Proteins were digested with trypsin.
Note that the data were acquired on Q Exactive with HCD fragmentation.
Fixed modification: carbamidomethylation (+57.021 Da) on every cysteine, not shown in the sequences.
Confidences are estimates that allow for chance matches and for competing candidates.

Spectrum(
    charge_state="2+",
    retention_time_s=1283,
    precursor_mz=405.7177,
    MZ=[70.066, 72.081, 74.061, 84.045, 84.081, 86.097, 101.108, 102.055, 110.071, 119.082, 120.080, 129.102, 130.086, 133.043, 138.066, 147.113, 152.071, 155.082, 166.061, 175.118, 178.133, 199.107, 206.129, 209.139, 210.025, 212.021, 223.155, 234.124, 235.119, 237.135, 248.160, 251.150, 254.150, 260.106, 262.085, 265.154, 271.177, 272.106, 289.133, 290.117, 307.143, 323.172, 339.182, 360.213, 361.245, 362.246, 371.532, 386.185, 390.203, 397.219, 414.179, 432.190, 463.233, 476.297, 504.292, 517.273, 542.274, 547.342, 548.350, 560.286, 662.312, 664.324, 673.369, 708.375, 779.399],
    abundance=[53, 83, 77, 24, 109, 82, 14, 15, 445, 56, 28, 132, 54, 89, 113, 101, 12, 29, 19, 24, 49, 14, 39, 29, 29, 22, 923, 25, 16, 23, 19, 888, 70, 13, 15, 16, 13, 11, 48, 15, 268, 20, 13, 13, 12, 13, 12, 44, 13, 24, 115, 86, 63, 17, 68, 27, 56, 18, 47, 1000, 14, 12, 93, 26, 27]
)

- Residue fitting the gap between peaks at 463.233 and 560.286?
  Peak-to-peak difference 97.053; matches proline (P), residue mass 97.053.

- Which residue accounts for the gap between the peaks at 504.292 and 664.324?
  The match is cysteine (C) with carbamidomethylation: gap 160.032, residue mass 160.031.

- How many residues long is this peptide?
  7 residues.

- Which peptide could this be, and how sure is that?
  HLPGVCK [almost certain, 99%]

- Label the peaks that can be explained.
  147.11 → y(1)
307.14 → y(2)
463.23 → y(4)
560.29 → y(5)
673.37 → y(6)
251.15 → b(2)
504.29 → b(5)
664.32 → b(6)
129.10 → y(1)-H2O
130.09 → y(1)-NH3
289.13 → y(2)-H2O
290.12 → y(2)-NH3
223.16 → a(2)
476.30 → a(5)
155.08 → internal PG
254.15 → internal PGV
260.11 → internal VC
414.18 → internal PGVC
70.07 → Imm-P
72.08 → Imm-V
84.08 → Imm-K-NH3
86.10 → Imm-L/I
101.11 → Imm-K
110.07 → Imm-H
133.04 → Imm-C(cam)

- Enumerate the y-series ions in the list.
  y1, y2, y4, y5 and y6.

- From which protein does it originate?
  Serine/threonine-protein phosphatase PGAM5, mitochondrial (PGAM5, Q96HS1), residues 163 to 169.

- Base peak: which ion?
  m/z 560.286, ion y(5), the last 5 residues (PGVCK), charge 1+.

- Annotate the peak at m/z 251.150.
  Ion b(2) is the peak at m/z 251.150: the first 2 residues (HL), charge 1+.